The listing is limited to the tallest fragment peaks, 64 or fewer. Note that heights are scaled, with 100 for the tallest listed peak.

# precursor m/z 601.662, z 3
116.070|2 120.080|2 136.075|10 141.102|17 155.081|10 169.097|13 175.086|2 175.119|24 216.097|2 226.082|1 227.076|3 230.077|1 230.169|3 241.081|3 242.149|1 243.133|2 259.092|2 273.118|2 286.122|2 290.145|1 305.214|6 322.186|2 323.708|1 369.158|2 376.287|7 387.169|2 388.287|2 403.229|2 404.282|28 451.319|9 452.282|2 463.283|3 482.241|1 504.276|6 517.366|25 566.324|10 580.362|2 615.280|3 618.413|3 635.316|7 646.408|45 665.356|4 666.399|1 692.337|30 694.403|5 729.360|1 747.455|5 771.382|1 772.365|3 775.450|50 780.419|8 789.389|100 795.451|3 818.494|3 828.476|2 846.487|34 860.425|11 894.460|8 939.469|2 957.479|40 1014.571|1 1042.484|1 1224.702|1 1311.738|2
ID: (tmtpro)-VLEEAPAPGMTLDR (prob. 99%)
PTMs: a TMTpro tag on the N-terminus
Bonds covered: 13 of 13
Stretches of unproven order: none
Matched peaks: 141.10 (int(AP-CO)), 155.08 (int(PG)), 169.10 (int(AP)), 175.12 (y(1)), 241.08 (int(EE-H2O)), 243.13 (int(LE)), 259.09 (int(EE)), 273.12 (y(2)-NH3), 286.12 (int(PGM)), 290.15 (y(2)), 305.21 (cleaved tag), 376.29 (a(1)), 387.17 (int(PGMT)), 403.23 (y(3)), 404.28 (b(1)), 504.28 (y(4)), 517.37 (b(2)), 615.28 (int(PGMTLD)), 618.41 (a(3)), 635.32 (y(5)), 646.41 (b(3)), 692.34 (y(6)), 747.46 (a(4)), 771.38 (y(7)-H2O), 772.37 (y(7)-NH3), 775.45 (b(4)), 789.39 (y(7)), 818.49 (a(5)), 828.48 (b(5)-H2O), 846.49 (b(5)), 860.43 (y(8)), 939.47 (y(9)-H2O), 957.48 (y(9)), 1014.57 (b(7))

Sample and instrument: Digested with trypsin. Instrument for these spectra: Orbitrap Exploris 480. Fragment m/z values are singly charged equivalents where a charge could be assigned, and as recorded otherwise.